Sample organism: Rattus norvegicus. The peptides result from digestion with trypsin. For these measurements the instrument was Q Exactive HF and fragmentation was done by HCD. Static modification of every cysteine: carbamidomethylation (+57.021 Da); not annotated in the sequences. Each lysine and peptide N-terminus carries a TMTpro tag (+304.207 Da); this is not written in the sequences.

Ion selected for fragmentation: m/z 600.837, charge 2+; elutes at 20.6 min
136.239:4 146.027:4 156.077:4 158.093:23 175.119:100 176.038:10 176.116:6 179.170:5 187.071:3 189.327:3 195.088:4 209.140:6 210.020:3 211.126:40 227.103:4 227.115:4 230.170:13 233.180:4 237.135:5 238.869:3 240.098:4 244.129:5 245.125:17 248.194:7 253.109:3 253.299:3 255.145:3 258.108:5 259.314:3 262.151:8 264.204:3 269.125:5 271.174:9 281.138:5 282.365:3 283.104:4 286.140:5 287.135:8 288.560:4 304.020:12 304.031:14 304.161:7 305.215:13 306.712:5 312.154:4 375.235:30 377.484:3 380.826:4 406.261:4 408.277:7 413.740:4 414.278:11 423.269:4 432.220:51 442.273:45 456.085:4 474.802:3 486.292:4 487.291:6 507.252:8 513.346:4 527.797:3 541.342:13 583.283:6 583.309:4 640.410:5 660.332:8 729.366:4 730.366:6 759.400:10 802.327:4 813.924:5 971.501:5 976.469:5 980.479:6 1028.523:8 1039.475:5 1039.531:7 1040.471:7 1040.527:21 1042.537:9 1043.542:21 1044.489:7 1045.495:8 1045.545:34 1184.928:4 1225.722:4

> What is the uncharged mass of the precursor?
1199.659 Da, the result of (m/z minus 1.00728) times 2.

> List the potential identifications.
HVVEGAER 99%

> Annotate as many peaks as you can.
m/z 158.09: y1-NH3+
m/z 175.12: y1+
m/z 240.10: int EGA-H2O
m/z 258.11: int EGA
m/z 281.14: y5++
m/z 286.14: int VEG
m/z 287.14: y2-NH3+
m/z 304.16: y2+
m/z 305.22: tag ion
m/z 413.74: b5++
m/z 414.28: a1+
m/z 432.22: y4+
m/z 442.27: b1+
m/z 513.35: a2+
m/z 541.34: b2+
m/z 640.41: b3+
m/z 660.33: y6+
m/z 759.40: y7+